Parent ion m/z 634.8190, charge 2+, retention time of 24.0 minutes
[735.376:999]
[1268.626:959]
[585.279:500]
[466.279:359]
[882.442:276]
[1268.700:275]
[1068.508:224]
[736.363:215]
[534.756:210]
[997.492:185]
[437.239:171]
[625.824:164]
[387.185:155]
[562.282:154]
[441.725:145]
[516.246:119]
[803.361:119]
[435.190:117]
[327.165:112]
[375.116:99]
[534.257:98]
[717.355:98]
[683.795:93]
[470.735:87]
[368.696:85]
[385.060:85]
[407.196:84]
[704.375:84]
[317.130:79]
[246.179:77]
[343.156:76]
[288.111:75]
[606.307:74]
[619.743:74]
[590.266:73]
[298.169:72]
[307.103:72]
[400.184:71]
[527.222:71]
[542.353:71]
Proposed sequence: VTADFPGDYRK
Confidence: 0.99
Other candidates: none
Elemental formula: C57H85N15O18 | Monoisotopic mass: 1267.6197 Da | Precursor error: +3.0 ppm | Bond coverage: 5 of 10
Ions assigned:
* 466.28 = y3
* 735.38 = y6
* 882.44 = y7
* 441.73 = y7^2+
* 1068.51 = y9
* 534.76 = y9^2+
* 585.28 = y10^2+
* 387.19 = b4
* 534.26 = b5
* 803.36 = b8
* 717.36 = y6-H2O
* 516.25 = b5-H2O
* 1268.63 = precursor

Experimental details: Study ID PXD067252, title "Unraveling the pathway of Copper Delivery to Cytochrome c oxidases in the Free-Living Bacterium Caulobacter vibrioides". The sample is from Caulobacter vibrioides NA1000. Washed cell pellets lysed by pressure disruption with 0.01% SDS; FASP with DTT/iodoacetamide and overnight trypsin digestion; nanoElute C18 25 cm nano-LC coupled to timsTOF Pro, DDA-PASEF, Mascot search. The sample: strain: NA1000; material: whole cells. Enzymatic digestion was performed using trypsin. Spectra from timsTOF Pro.